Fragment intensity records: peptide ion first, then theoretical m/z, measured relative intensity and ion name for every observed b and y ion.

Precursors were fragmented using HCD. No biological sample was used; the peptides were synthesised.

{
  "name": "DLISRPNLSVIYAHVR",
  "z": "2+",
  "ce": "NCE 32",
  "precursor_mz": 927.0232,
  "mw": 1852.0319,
  "peak_list": [
  {"mass": 175.119, "int": 333, "label": "y1"},
  {"mass": 229.118, "int": 148, "label": "b2"},
  {"mass": 274.187, "int": 37, "label": "y2"},
  {"mass": 342.202, "int": 37, "label": "b3"},
  {"mass": 411.246, "int": 37, "label": "y3"},
  {"mass": 585.336, "int": 148, "label": "b5"},
  {"mass": 634.859, "int": 37, "label": "y11²⁺"},
  {"mass": 712.910, "int": 37, "label": "y12²⁺"},
  {"mass": 756.426, "int": 37, "label": "y13²⁺"},
  {"mass": 758.431, "int": 37, "label": "y6"},
  {"mass": 790.433, "int": 111, "label": "b14²⁺"},
  {"mass": 839.967, "int": 74, "label": "b15²⁺"},
  {"mass": 869.510, "int": 1000, "label": "y15²⁺"},
  {"mass": 944.531, "int": 74, "label": "y8"},
  {"mass": 1095.616, "int": 74, "label": "b10"},
  {"mass": 1208.700, "int": 74, "label": "b11"},
  {"mass": 1268.711, "int": 481, "label": "y11"},
  {"mass": 1442.800, "int": 185, "label": "b13"},
  {"mass": 1678.927, "int": 74, "label": "b15"}
]
}

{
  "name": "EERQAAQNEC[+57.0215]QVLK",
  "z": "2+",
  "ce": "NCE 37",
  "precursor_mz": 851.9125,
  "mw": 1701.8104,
  "peak_list": [
  {"mass": 147.113, "int": 790, "label": "y1"},
  {"mass": 260.197, "int": 640, "label": "y2"},
  {"mass": 359.265, "int": 200, "label": "y3"},
  {"mass": 415.194, "int": 260, "label": "b3"},
  {"mass": 464.218, "int": 110, "label": "b8²⁺"},
  {"mass": 528.739, "int": 670, "label": "b9²⁺"},
  {"mass": 543.252, "int": 200, "label": "b4"},
  {"mass": 614.289, "int": 350, "label": "b5"},
  {"mass": 647.354, "int": 190, "label": "y5"},
  {"mass": 685.326, "int": 550, "label": "b6"},
  {"mass": 813.385, "int": 960, "label": "b7"},
  {"mass": 890.440, "int": 110, "label": "y7"},
  {"mass": 927.428, "int": 410, "label": "b8"},
  {"mass": 1056.470, "int": 1000, "label": "b9"},
  {"mass": 1216.501, "int": 420, "label": "b10"},
  {"mass": 1344.560, "int": 450, "label": "b11"},
  {"mass": 1443.628, "int": 260, "label": "b12"},
  {"mass": 1556.712, "int": 120, "label": "b13"}
]
}

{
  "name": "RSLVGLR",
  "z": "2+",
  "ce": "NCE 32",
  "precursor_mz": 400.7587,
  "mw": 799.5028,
  "peak_list": [
  {"mass": 175.119, "int": 1000, "label": "y1"},
  {"mass": 228.650, "int": 20, "label": "b4²⁺"},
  {"mass": 244.140, "int": 40, "label": "b2"},
  {"mass": 257.161, "int": 20, "label": "b5²⁺"},
  {"mass": 288.203, "int": 30, "label": "y2"},
  {"mass": 345.224, "int": 130, "label": "y3"},
  {"mass": 357.224, "int": 140, "label": "b3"},
  {"mass": 444.293, "int": 180, "label": "y4"},
  {"mass": 456.293, "int": 210, "label": "b4"},
  {"mass": 513.314, "int": 690, "label": "b5"},
  {"mass": 557.377, "int": 280, "label": "y5"},
  {"mass": 626.398, "int": 350, "label": "b6"},
  {"mass": 644.409, "int": 620, "label": "y6"}
]
}

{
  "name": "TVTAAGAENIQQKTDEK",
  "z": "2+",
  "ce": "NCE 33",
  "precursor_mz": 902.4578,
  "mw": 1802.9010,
  "peak_list": [
  {"mass": 147.113, "int": 111, "label": "y1"},
  {"mass": 201.123, "int": 667, "label": "b2"},
  {"mass": 276.155, "int": 389, "label": "y2"},
  {"mass": 302.171, "int": 426, "label": "b3"},
  {"mass": 373.208, "int": 241, "label": "b4"},
  {"mass": 391.182, "int": 185, "label": "y3"},
  {"mass": 444.245, "int": 148, "label": "b5"},
  {"mass": 492.230, "int": 333, "label": "y4"},
  {"mass": 501.267, "int": 56, "label": "b6"},
  {"mass": 552.288, "int": 37, "label": "y9²⁺"},
  {"mass": 572.304, "int": 74, "label": "b7"},
  {"mass": 616.810, "int": 37, "label": "y10²⁺"},
  {"mass": 620.325, "int": 370, "label": "y5"},
  {"mass": 652.328, "int": 56, "label": "y11²⁺"},
  {"mass": 680.839, "int": 278, "label": "y12²⁺"},
  {"mass": 701.346, "int": 74, "label": "b8"},
  {"mass": 716.357, "int": 444, "label": "y13²⁺"},
  {"mass": 748.384, "int": 278, "label": "y6"},
  {"mass": 751.876, "int": 389, "label": "y14²⁺"},
  {"mass": 802.400, "int": 1000, "label": "y15²⁺"},
  {"mass": 815.389, "int": 56, "label": "b9"},
  {"mass": 851.934, "int": 37, "label": "y16²⁺"},
  {"mass": 876.442, "int": 333, "label": "y7"},
  {"mass": 928.473, "int": 111, "label": "b10"},
  {"mass": 989.526, "int": 185, "label": "y8"},
  {"mass": 1056.532, "int": 19, "label": "b11"},
  {"mass": 1103.569, "int": 352, "label": "y9"},
  {"mass": 1184.591, "int": 19, "label": "b12"},
  {"mass": 1232.612, "int": 352, "label": "y10"},
  {"mass": 1303.649, "int": 259, "label": "y11"},
  {"mass": 1360.670, "int": 871, "label": "y12"},
  {"mass": 1413.733, "int": 56, "label": "b14"},
  {"mass": 1431.707, "int": 444, "label": "y13"},
  {"mass": 1502.745, "int": 167, "label": "y14"},
  {"mass": 1528.760, "int": 111, "label": "b15"},
  {"mass": 1603.792, "int": 148, "label": "y15"}
]
}

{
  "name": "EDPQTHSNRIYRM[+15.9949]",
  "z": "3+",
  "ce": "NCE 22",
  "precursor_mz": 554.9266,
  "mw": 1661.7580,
  "peak_list": [
  {"mass": 166.053, "int": 83, "label": "y1"},
  {"mass": 245.077, "int": 208, "label": "b2"},
  {"mass": 478.243, "int": 125, "label": "y7²⁺"},
  {"mass": 546.772, "int": 250, "label": "y8²⁺"},
  {"mass": 597.296, "int": 208, "label": "y9²⁺"},
  {"mass": 661.325, "int": 125, "label": "y10²⁺"},
  {"mass": 709.852, "int": 1000, "label": "y11²⁺"}
]
}

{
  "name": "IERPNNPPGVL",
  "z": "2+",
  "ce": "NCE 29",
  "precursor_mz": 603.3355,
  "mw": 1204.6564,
  "peak_list": [
  {"mass": 132.102, "int": 230, "label": "y1"},
  {"mass": 231.170, "int": 80, "label": "y2"},
  {"mass": 243.134, "int": 70, "label": "b2"},
  {"mass": 362.690, "int": 160, "label": "b6²⁺"},
  {"mass": 385.245, "int": 110, "label": "y4"},
  {"mass": 399.235, "int": 130, "label": "b3"},
  {"mass": 411.217, "int": 150, "label": "b7²⁺"},
  {"mass": 459.743, "int": 60, "label": "b8²⁺"},
  {"mass": 482.297, "int": 650, "label": "y5"},
  {"mass": 488.254, "int": 330, "label": "b9²⁺"},
  {"mass": 537.788, "int": 290, "label": "b10²⁺"},
  {"mass": 610.331, "int": 90, "label": "b5"},
  {"mass": 724.374, "int": 1000, "label": "b6"},
  {"mass": 821.426, "int": 100, "label": "b7"},
  {"mass": 963.537, "int": 40, "label": "y9"},
  {"mass": 975.501, "int": 440, "label": "b9"},
  {"mass": 1074.569, "int": 230, "label": "b10"},
  {"mass": 1092.580, "int": 20, "label": "y10"}
]
}

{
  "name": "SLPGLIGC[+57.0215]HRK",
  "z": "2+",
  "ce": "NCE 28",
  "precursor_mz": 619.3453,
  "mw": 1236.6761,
  "peak_list": [
  {"mass": 147.113, "int": 20, "label": "y1"},
  {"mass": 201.123, "int": 30, "label": "b2"},
  {"mass": 440.273, "int": 10, "label": "y3"},
  {"mass": 442.250, "int": 10, "label": "y7²⁺"},
  {"mass": 468.282, "int": 20, "label": "b5"},
  {"mass": 470.761, "int": 10, "label": "y8²⁺"},
  {"mass": 519.287, "int": 1000, "label": "y9²⁺"},
  {"mass": 575.829, "int": 10, "label": "y10²⁺"},
  {"mass": 657.325, "int": 80, "label": "y5"},
  {"mass": 770.409, "int": 70, "label": "y6"},
  {"mass": 883.493, "int": 10, "label": "y7"},
  {"mass": 940.515, "int": 20, "label": "y8"},
  {"mass": 1037.567, "int": 100, "label": "y9"}
]
}

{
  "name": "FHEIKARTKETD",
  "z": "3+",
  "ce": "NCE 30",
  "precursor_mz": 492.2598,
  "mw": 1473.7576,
  "peak_list": [
  {"mass": 134.045, "int": 103, "label": "y1"},
  {"mass": 235.092, "int": 172, "label": "y2"},
  {"mass": 285.135, "int": 862, "label": "b2"},
  {"mass": 414.177, "int": 121, "label": "b3"},
  {"mass": 474.759, "int": 138, "label": "y8²⁺"},
  {"mass": 531.301, "int": 241, "label": "y9²⁺"},
  {"mass": 556.322, "int": 69, "label": "b9²⁺"},
  {"mass": 595.822, "int": 1000, "label": "y10²⁺"},
  {"mass": 620.844, "int": 121, "label": "b10²⁺"},
  {"mass": 664.352, "int": 362, "label": "y11²⁺"},
  {"mass": 671.367, "int": 52, "label": "b11²⁺"},
  {"mass": 820.416, "int": 52, "label": "y7"},
  {"mass": 948.511, "int": 86, "label": "y8"}
]
}